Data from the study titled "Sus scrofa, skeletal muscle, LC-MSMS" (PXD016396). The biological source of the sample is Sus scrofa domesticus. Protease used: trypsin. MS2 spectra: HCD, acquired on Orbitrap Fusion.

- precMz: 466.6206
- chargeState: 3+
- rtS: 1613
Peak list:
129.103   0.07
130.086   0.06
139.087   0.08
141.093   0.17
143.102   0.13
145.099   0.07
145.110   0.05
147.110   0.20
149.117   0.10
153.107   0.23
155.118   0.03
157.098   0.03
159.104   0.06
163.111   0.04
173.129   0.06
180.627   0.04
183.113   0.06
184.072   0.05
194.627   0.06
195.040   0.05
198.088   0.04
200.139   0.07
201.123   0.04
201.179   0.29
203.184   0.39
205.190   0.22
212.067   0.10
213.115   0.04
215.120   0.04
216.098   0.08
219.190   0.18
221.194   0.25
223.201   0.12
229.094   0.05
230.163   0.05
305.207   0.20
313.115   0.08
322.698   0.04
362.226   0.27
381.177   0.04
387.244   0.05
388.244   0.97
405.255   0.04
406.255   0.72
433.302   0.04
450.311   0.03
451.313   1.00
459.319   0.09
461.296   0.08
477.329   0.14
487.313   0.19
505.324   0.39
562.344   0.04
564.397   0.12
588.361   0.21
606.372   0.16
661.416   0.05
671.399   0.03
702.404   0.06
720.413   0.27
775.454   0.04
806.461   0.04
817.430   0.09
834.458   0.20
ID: (itraq8)-TVTNNLK(itraq8) (confident, 99%)
Chemical formula: C47[13C]14H108N16[15N]2O18 | Error: -7.1 ppm | Intensity explained: 40% | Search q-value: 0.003 | Measured neutral mass: 1396.840 Da | Order not fixed by the main ion series: none
Ions assigned:
406.255,b(1)
433.302,y(1)-H2O
451.313,y(1)
477.329,a(2)
487.313,b(2)-H2O
505.324,b(2)
564.397,y(2)
588.361,b(3)-H2O
606.372,b(3)
661.416,y(3)-NH3
702.404,b(4)-H2O
720.413,b(4)
775.454,y(4)-NH3
806.461,a(5)
817.430,b(5)-NH3
834.458,b(5)